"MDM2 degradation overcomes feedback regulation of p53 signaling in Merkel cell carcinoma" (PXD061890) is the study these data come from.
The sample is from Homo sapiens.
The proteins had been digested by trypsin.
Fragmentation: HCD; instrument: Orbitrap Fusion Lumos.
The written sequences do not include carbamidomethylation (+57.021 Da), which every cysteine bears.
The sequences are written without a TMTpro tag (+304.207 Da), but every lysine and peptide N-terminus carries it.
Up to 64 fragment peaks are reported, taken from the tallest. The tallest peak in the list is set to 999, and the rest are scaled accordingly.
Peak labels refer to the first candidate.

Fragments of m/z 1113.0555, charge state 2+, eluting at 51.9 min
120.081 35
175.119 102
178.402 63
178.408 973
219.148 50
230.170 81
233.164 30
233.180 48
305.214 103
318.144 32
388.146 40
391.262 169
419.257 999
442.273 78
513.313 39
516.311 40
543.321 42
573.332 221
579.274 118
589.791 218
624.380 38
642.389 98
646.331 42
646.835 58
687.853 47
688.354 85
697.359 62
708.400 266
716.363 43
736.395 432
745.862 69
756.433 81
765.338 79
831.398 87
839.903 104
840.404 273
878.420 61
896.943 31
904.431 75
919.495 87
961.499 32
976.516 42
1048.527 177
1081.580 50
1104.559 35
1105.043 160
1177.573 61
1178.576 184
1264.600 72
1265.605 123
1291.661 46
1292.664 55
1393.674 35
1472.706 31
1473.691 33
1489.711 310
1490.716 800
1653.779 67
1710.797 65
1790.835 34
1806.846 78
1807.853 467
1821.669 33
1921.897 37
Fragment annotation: y1 = 175.119, intact tag = 305.214, int(PGY) = 318.144, a1 = 391.262, b1 = 419.257, b2 = 516.311, b3 = 573.332, y4 = 579.274, a4 = 708.400, b4 = 736.395, y6 = 765.338, y7 = 878.420, b6 = 961.499, b7 = 1048.527, b8 = 1177.573, y11 = 1264.600, y13 = 1489.711, b14 = 1806.846
Ranking: {"NPGYPQSEGLLGECMIR": "very high"}
Mods: only the fixed ones
Molecular formula: C89[13C]7H154N24[15N]2O30S2
Error: +1.0 ppm
Matched intensity: 39%
Bond coverage: 12 of 16
Order taken from the database: P5-Q6, G9-L10, G12-E13, M15-I16